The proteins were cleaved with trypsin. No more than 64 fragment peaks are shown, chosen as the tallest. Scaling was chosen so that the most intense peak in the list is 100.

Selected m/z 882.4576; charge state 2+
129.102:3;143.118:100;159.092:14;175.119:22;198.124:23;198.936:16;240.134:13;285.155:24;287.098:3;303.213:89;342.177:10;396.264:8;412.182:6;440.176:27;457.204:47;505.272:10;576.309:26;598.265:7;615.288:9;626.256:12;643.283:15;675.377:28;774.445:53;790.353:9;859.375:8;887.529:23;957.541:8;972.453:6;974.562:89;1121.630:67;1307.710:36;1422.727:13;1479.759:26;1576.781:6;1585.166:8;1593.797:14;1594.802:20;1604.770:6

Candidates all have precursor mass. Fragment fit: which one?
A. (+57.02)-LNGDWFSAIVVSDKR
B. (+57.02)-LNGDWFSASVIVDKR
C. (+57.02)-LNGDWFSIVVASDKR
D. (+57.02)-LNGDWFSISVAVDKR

(+57.02)-LNGDWFSIVVASDKR (C).

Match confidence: 0.85
Peak annotations: y1+ +R at 175.12, y2+ +K at 303.21, y4+ +SD at 505.27, y5+ +A at 576.31, y6+ +V at 675.38, y7+ +V at 774.45, y8+ +I at 887.53, y9+ +S at 974.56, y10+ +F at 1121.63, y11+ +W at 1307.71, y12+ +D at 1422.73, y13+ +G at 1479.76, y14+ +N at 1593.80, b2+ +(+57.02)-LN at 285.16, b3+ +G at 342.18, b4+ +D at 457.20, b5+ +W at 643.28, b6+ +F at 790.35, y9-NH3+ at 957.54, y14-NH3+ at 1576.78, b4-NH3+ at 440.18, b5-NH3+ at 626.26, b7-H2O+ at 859.38, b8-H2O+ at 972.45, a1+ at 143.12, a5+ at 615.29, internal-NGD at 287.10, immonium W at 159.09, y14+ iso1 at 1594.80